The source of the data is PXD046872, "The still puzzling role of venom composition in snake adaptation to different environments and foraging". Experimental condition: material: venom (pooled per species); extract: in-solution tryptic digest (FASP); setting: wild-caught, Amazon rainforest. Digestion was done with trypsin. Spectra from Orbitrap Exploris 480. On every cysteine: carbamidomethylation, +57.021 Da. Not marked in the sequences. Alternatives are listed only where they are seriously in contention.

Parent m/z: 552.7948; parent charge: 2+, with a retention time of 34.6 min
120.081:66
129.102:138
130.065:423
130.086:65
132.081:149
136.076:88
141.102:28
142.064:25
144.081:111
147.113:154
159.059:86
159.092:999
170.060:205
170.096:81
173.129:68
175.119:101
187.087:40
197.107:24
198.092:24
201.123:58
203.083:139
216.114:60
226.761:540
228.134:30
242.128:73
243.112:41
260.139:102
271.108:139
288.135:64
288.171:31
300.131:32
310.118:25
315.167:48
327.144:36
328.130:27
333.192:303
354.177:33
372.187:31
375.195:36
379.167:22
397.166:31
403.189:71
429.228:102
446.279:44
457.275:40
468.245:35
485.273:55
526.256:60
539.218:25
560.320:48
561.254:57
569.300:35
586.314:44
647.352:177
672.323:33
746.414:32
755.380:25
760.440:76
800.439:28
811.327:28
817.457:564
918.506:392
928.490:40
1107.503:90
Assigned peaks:
129.102	y1-H2O
130.086	y1-NH3
147.113	y1
159.092	Imm-W
173.129	LS-CO internal
201.123	LS internal
228.134	NI internal
260.139	a2
288.135	b2
315.167	LSN internal
327.144	b3-H2O
333.192	y2
372.187	GLSN internal
446.279	y3
560.320	y4
647.352	y5
755.380	b7-NH3
760.440	y6
817.457	y7
918.506	y8
Top hit: WTGLSNIWK (99%)
Modified residues: none
Chemical formula: C53H77N13O13
Theoretical neutral mass: 1103.5764 Da
Share of listed intensity explained: 50%
Bonds covered: 8 of 8
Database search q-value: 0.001
Neutral mass: 1103.575 Da